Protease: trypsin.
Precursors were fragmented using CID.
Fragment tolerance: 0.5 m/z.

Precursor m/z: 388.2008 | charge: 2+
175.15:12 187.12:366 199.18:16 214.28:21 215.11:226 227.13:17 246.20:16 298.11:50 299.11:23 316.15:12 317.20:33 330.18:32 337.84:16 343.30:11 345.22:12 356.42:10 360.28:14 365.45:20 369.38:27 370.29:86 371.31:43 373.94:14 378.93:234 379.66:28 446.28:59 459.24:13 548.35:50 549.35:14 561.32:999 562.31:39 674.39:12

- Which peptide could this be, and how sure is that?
  TLDEAAR
Reliability: 99%
Also possible: n/a

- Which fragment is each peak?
  175.15 = y1+, 187.12 = a2+, 215.11 = b2+, 246.20 = y2+, 317.20 = y3+, 330.18 = b3+, 378.93 = precursor-H2O++, 446.28 = y4+, 459.24 = b4+, 561.32 = y5+, 562.31 = y5+ iso1